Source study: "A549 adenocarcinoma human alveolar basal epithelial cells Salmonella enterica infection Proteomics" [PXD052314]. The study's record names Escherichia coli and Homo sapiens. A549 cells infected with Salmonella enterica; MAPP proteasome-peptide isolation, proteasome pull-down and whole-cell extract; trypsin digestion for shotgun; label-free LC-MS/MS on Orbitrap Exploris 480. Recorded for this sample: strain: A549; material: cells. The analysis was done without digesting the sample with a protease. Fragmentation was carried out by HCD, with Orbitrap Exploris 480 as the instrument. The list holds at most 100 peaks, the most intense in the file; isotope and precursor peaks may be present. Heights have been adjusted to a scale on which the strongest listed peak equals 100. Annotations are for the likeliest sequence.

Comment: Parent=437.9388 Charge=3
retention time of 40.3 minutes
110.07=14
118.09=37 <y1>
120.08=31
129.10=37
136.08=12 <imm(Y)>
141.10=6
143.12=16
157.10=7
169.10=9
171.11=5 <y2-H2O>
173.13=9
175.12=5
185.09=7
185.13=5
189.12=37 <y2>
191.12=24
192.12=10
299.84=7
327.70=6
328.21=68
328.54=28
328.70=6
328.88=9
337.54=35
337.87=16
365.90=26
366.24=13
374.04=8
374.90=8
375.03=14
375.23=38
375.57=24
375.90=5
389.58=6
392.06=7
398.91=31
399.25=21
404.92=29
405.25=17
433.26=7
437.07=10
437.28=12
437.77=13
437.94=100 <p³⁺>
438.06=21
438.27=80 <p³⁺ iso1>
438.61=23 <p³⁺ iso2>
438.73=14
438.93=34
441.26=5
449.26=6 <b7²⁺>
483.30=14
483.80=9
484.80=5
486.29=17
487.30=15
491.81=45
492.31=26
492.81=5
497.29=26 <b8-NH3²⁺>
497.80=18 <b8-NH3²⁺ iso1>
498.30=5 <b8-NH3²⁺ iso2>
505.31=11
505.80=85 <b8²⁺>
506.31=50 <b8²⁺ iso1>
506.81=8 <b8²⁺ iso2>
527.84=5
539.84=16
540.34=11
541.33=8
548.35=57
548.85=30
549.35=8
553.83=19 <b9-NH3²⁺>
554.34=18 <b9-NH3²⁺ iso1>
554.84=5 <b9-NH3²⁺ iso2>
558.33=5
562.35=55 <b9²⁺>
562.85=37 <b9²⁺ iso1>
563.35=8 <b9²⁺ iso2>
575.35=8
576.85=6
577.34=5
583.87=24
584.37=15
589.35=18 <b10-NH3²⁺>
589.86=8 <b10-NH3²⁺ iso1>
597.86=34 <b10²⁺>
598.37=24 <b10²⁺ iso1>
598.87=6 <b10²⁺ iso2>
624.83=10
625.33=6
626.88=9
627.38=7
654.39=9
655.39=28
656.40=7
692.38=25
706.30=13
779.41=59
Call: RYRPRAPIIAV
P(correct): 99%
Modifications: none
Theoretical neutral mass: 1310.7935 Da
Mass error: +0.8 ppm
Explained intensity: 37%
Backbone bonds with an ion: 4 of 10
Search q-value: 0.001
Protein: Pyruvate kinase PKM (PKM, P14618)
Protein positions: 443-453
Precursor neutral mass: 1310.795 Da